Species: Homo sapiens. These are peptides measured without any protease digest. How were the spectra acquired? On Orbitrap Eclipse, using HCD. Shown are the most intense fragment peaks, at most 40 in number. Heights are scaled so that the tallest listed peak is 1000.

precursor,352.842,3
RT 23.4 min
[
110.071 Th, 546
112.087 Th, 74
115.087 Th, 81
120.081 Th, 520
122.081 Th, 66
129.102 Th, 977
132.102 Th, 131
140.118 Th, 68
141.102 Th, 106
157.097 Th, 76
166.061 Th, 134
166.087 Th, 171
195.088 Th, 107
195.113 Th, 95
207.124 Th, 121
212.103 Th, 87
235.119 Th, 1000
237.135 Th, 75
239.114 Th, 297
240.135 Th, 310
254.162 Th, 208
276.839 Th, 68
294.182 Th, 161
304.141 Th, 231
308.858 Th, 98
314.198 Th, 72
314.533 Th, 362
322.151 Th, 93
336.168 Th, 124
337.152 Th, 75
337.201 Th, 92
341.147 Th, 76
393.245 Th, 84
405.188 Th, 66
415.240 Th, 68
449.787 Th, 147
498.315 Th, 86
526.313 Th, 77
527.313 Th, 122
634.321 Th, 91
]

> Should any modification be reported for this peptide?
No modification to report.

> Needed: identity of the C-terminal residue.
F, phenylalanine.

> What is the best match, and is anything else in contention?
SPHTPNEKF
Assignment confidence: 99%

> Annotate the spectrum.
y1 166.087; y2 294.182; y5 634.321; b3 322.151; b4 2+ 212.103; b3-H2O 304.141; b4-H2O 405.188; a2 157.097; PHT internal 336.168; PNE internal 341.147; imm H 110.071; imm F 120.081

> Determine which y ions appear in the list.
y1, y2 and y5.

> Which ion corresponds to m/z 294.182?
Assignment for m/z 294.182: y2, i.e. the last 2 residues (KF), charge 1+.

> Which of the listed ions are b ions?
b3 and b4.

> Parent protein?
Prolyl 3-hydroxylase 2 (P3H2, Q8IVL5), residues 498 to 506 (not unique: other genes encoding it, 1).